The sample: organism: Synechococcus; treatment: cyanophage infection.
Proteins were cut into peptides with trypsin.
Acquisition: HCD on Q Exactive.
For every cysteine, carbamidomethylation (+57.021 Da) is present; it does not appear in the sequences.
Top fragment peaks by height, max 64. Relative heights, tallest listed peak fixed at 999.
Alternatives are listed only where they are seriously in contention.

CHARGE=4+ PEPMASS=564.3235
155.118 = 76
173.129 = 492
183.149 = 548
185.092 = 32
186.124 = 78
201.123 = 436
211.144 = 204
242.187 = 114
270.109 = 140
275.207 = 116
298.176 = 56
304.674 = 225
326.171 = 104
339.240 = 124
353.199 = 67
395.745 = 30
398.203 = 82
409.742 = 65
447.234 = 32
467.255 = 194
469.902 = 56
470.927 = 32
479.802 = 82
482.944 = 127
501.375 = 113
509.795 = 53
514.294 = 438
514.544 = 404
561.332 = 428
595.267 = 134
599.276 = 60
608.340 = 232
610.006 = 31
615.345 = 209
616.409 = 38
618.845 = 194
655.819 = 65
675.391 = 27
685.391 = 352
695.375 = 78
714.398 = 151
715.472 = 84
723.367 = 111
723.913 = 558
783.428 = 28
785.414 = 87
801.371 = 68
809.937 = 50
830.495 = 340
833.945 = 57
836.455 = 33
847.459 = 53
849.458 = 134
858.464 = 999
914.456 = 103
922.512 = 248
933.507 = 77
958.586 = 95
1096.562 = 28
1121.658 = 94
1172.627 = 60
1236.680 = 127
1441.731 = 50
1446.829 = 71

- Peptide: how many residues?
  Peptide length = 20 residues.

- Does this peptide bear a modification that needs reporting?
  No, there is none to report.

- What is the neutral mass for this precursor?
  Neutral mass: 2253.265 Da; formula: (m/z − 1.00728) × 4.

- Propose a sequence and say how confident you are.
  * LSPIKPGDPIDYKDVDLLKK (99%)

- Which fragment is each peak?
  m/z 173.129: a2
m/z 183.149: internal PI-CO
m/z 185.092: internal SP
m/z 201.123: b2
m/z 211.144: internal PI
m/z 242.187: internal IK
m/z 270.109: internal PGD
m/z 275.207: y2
m/z 298.176: b3
m/z 326.171: internal DPI
m/z 339.240: internal PIK
m/z 398.203: internal KPGD
m/z 479.802: y8²⁺
m/z 482.944: y12³⁺
m/z 501.375: y4
m/z 509.795: b10²⁺
m/z 514.294: y18⁴⁺
m/z 514.544: y18⁴⁺ iso1
m/z 561.332: y9²⁺
m/z 608.340: internal PIKPGD
m/z 615.345: y16³⁺
m/z 616.409: y5
m/z 618.845: y10²⁺
m/z 675.391: y11²⁺
m/z 685.391: y18³⁺
m/z 714.398: y19³⁺
m/z 715.472: y6
m/z 723.913: y12²⁺
m/z 809.937: y14²⁺
m/z 830.495: y7
m/z 849.458: y15-H2O²⁺
m/z 858.464: y15²⁺
m/z 922.512: y16²⁺
m/z 958.586: y8
m/z 1121.658: y9
m/z 1236.680: y10
m/z 1446.829: y12